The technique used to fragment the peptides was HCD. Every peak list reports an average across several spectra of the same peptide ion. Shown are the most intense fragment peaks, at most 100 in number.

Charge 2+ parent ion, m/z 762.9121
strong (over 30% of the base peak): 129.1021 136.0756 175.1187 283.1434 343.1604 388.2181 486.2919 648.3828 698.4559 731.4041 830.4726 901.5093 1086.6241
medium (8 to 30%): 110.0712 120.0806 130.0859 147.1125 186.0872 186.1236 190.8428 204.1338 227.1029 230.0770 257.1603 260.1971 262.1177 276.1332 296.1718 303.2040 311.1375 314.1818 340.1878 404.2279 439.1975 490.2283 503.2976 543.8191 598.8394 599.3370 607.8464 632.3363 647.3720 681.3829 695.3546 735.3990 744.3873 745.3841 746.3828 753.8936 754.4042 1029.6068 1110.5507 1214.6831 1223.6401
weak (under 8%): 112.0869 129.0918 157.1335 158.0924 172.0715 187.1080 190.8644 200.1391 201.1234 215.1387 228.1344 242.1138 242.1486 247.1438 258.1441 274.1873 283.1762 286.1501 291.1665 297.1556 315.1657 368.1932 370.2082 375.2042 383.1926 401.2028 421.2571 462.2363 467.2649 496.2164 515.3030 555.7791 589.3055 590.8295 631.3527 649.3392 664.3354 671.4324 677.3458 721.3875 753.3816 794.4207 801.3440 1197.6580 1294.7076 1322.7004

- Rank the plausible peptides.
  {"YFQGKAVVESIQR": 0.99}

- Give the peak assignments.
  112.09 → immonium R-17
120.08 → immonium F
136.08 → immonium Y
158.09 → y1-17
175.12 → y1
186.09 → int. QG
186.12 → int. GK
200.14 → int. KA
201.12 → int. SI
242.15 → int. IQ
257.16 → int. GKA
276.13 → int. FQ
283.14 → a2
286.15 → y2-17
311.14 → b2
314.18 → int. QGK
439.20 → b3
496.22 → b4
503.30 → y4
515.30 → y9^2
543.82 → y10^2
598.84 → y11-18^2
599.34 → y11-17^2
607.85 → y11^2
632.34 → y5
677.35 → b6-18
681.38 → y12^2
695.35 → b6
731.40 → y6
754.40 → p-17^2
794.42 → b7
830.47 → y7
901.51 → y8
1029.61 → y9
1086.62 → y10
1197.66 → y11-17
1214.68 → y11

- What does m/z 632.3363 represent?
  The identity of the m/z 632.3363 peak is y5: the last 5 residues (ESIQR), charge 1+.

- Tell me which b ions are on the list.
  b2, b3, b4, b6 and b7.

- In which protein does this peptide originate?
  Small ribosomal subunit protein uS8 (rpsH, P0A7W7), residues 65 to 77.